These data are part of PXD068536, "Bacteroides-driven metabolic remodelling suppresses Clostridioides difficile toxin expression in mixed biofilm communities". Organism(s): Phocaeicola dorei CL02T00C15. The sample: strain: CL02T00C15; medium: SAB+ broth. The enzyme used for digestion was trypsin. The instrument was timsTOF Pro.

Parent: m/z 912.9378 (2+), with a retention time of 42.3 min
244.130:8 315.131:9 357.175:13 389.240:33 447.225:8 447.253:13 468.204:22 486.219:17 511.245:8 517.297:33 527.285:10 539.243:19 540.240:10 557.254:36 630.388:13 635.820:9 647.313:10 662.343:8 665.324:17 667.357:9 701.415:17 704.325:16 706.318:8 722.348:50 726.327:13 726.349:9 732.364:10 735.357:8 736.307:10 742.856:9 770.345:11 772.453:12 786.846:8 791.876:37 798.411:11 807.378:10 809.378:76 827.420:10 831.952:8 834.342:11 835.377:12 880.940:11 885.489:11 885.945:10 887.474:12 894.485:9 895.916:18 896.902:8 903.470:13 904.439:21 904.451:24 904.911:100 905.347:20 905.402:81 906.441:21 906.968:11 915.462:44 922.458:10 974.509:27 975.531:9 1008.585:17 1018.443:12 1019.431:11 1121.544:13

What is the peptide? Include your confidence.
ELNEAFM[Oxidation]SDAALQIEK
ID confidence: firm, 99%
Next best: none in contention

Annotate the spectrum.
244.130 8 n/a
315.131 9 internal-NEA
357.175 13 b3
389.240 33 y3
447.225 8 n/a
447.253 13 n/a
468.204 22 b4-H2O
486.219 17 b4
511.245 8 n/a
517.297 33 y4
527.285 10 n/a
539.243 19 b5-H2O
540.240 10 n/a
557.254 36 b5
630.388 13 y5
635.820 9 n/a
647.313 10 n/a
662.343 8 n/a
665.324 17 n/a
667.357 9 n/a
701.415 17 y6
704.325 16 b6
706.318 8 n/a
722.348 50 n/a
726.327 13 n/a
726.349 9 n/a
732.364 10 n/a
735.357 8 n/a
736.307 10 n/a
742.856 9 n/a
770.345 11 n/a
772.453 12 y7
786.846 8 n/a
791.876 37 y14 2+
798.411 11 n/a
807.378 10 n/a
809.378 76 n/a
827.420 10 n/a
831.952 8 n/a
834.342 11 b7-NH3
835.377 12 n/a
880.940 11 parent-CH4SO 2+
885.489 11 n/a
885.945 10 n/a
887.474 12 y8
894.485 9 n/a
895.916 18 n/a
896.902 8 n/a
903.470 13 n/a
904.439 21 n/a
904.451 24 n/a
904.911 100 n/a
905.347 20 n/a
905.402 81 n/a
906.441 21 n/a
906.968 11 n/a
915.462 44 n/a
922.458 10 n/a
974.509 27 y9
975.531 9 n/a
1008.585 17 n/a
1018.443 12 n/a
1019.431 11 n/a
1121.544 13 y10

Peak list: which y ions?
y3, y4, y5, y6, y7, y8, y9, y10 and y14.

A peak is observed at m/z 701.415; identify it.
What appears at m/z 701.415 is y6, namely the last 6 residues (ALQIEK), charge 1+.